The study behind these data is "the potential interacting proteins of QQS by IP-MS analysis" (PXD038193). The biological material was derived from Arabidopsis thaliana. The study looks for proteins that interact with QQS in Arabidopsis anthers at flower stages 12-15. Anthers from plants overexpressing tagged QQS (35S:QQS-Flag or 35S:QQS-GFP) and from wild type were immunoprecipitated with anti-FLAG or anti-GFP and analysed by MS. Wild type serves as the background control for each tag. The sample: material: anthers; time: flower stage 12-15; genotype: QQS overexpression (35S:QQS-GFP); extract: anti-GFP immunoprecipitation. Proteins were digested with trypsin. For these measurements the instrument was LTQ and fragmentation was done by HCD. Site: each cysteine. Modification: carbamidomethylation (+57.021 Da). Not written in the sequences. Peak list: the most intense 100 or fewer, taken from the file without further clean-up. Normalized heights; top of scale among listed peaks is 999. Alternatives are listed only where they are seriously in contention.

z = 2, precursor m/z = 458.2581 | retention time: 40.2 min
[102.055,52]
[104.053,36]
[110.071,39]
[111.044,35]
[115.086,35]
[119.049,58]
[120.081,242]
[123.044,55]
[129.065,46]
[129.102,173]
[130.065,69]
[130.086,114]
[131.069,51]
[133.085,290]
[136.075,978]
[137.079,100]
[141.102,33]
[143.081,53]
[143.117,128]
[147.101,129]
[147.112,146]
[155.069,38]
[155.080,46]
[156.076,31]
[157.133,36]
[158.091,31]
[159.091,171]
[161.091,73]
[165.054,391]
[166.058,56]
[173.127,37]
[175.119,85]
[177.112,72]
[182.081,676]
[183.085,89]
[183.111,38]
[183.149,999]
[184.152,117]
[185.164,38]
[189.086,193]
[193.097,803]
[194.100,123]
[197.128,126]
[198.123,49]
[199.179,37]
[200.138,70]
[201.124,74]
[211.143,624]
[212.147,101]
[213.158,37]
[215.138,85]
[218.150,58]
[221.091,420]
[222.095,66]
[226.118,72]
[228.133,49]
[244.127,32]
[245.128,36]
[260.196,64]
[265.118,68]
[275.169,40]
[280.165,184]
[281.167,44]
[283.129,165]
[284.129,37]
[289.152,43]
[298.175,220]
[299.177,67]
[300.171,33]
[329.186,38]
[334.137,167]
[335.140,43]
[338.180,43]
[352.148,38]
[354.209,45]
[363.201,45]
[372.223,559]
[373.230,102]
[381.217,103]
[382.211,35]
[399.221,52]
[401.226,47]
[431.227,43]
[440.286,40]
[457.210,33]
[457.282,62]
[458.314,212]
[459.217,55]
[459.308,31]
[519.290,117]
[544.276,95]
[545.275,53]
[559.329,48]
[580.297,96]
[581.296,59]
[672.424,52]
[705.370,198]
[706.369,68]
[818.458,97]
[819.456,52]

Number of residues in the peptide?
Residues: 8.

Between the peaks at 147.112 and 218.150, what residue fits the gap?
The gap is 71.038, which matches alanine (A), residue mass 71.037.

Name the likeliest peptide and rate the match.
PLWFPGAK
Posterior probability: 99%

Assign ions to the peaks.
183.149 a2+
211.143 b2+
372.223 y4+
120.081 Imm-F
705.370 y6+
129.102 y1-H2O+
159.091 Imm-W
147.112 y1+
184.152 a2+ isotope
519.290 y5+
130.086 y1-NH3+
212.147 b2+ isotope
818.458 y7+
201.124 y2-NH3+
226.118 int. PGA
200.138 y2-H2O+
706.369 y6+ isotope
218.150 y2+
819.456 y7+ isotope
354.209 y4-H2O+
275.169 y3+

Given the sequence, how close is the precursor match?
With a calculated m/z of 458.2580, the error comes to +0.2 ppm.